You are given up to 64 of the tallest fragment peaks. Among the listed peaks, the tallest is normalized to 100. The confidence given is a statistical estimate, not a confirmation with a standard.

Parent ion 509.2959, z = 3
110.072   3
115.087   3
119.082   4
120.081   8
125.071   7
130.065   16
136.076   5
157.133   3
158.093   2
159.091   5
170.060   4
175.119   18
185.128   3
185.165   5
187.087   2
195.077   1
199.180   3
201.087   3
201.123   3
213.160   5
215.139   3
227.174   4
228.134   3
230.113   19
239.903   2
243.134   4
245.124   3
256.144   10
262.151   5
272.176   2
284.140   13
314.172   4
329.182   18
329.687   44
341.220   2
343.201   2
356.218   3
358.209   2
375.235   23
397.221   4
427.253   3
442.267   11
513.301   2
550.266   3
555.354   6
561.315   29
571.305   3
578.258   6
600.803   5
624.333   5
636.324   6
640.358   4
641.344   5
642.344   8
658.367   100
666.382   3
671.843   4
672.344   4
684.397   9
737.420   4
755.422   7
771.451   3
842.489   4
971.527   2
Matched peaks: [(157.13, "int AL-CO"), (158.09, "y1-NH3"), (159.09, "imm W"), (175.12, "y1"), (185.13, "int AL"), (185.17, "int VL-CO"), (199.18, "int LI-CO"), (201.09, "int EA"), (201.12, "int LS"), (213.16, "int VL"), (215.14, "int IE-CO"), (227.17, "int LI"), (228.13, "int QV"), (230.11, "b2"), (243.13, "int IE"), (245.12, "y2-NH3"), (256.14, "int PW-CO"), (262.15, "y2"), (284.14, "int PW"), (314.17, "int IEA"), (329.18, "b3"), (329.69, "y5^2"), (341.22, "int QVL"), (356.22, "int LIE"), (358.21, "y3-NH3"), (375.24, "y3"), (397.22, "int LPW"), (427.25, "int LIEA"), (442.27, "b4"), (555.35, "b5"), (561.32, "y4"), (640.36, "y5-H2O"), (641.34, "y5-NH3"), (658.37, "y5"), (666.38, "b6-H2O"), (684.40, "b6"), (737.42, "b7-H2O"), (771.45, "y6"), (842.49, "y7"), (971.53, "y8")]
Call: TQVLIEALPWLSR (confidence 99%)
Monoisotopic mass: 1524.8664 Da
Explained intensity: 78%
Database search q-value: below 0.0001
Protein match: Acetylglutamate kinase (argB, Q0RFA8)

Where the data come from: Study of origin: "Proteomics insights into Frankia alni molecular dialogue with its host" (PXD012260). The analysed material came from Frankia alni ACN14a. Experimental condition: strain: ACN14a. Proteolysis: trypsin. Spectra were acquired on Q Exactive.